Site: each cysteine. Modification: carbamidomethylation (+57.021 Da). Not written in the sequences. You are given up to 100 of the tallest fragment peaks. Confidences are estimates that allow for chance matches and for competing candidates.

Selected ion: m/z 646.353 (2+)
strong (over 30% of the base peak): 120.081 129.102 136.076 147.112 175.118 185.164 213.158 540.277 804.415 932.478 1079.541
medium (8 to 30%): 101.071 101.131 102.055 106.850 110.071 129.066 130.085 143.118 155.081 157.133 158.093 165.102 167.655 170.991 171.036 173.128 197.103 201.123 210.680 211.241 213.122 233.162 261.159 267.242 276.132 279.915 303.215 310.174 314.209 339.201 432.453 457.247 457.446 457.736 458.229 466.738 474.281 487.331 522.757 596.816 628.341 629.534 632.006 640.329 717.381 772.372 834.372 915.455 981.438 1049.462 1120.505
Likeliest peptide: VLFQSDDAIKR (confidence 50%); or VLFQSDDALKR (confidence 50%)
The sequence fits with Ile and with Leu.
Measured neutral mass: 1290.691 Da
Fragment annotation, assuming the first: 101.071 Q immonium, 120.081 F immonium, 158.093 y(1)-NH3, 175.118 y(1), 185.164 a(2), 213.158 b(2), 233.162 int LF-CO, 261.159 int LF, 276.132 int FQ, 303.215 y(2), 457.736 y(8)-H2O(2+), 458.229 y(8)-NH3(2+), 466.738 y(8)(2+), 487.331 y(4), 540.277 y(9)(2+), 596.816 y(10)(2+), 717.381 y(6), 804.415 y(7), 915.455 y(8)-NH3, 932.478 y(8), 1079.541 y(9)

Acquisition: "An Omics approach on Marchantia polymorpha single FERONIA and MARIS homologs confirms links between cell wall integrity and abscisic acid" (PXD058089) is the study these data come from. Sample species: Marchantia polymorpha. Sample details: run type: fraction series; material: thallus with rhizoids; pooled conditions: Tak-1, Tak-2, Mpfer-1, Mpmri-1; extract: strong cation exchange fractionation; fraction: SCX fraction 8. Digest: trypsin. These are HCD spectra acquired on Q Exactive Plus.